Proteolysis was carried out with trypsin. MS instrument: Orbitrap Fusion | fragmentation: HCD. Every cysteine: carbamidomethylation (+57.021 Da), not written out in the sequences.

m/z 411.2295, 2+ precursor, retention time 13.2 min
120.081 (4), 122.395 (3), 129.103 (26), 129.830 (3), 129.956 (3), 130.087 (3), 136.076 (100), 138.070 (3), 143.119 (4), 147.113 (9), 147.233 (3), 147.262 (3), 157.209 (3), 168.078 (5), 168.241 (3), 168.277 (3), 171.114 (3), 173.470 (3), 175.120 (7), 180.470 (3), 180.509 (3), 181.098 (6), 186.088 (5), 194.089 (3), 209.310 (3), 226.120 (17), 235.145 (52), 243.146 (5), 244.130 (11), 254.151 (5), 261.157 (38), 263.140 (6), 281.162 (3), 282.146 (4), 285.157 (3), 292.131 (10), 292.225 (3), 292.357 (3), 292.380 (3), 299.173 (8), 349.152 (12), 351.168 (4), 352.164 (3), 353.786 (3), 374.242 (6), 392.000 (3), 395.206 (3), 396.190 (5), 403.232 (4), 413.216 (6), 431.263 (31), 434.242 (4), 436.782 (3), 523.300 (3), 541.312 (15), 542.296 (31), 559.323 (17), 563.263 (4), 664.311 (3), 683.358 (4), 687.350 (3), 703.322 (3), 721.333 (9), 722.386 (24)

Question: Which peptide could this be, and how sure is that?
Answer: {"VYQGINK": "very strong, 99%"}

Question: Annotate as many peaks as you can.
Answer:
- 129.103: y1-18
- 130.087: y1-17
- 136.076: immonium Y
- 143.119: internal GI-28
- 147.113: y1
- 171.114: internal GI
- 186.088: internal QG
- 235.145: a2
- 243.146: y2-18
- 244.130: y2-17
- 261.157: y2
- 263.140: b2
- 285.157: internal GIN
- 292.131: internal YQ
- 299.173: internal QGI
- 349.152: internal YQG
- 374.242: y3
- 413.216: internal QGIN
- 431.263: y4
- 542.296: y5-17
- 559.323: y5
- 722.386: y6

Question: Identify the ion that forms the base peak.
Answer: The ion immonium Y gives the peak at m/z 136.076; it corresponds to the immonium ion of tyrosine.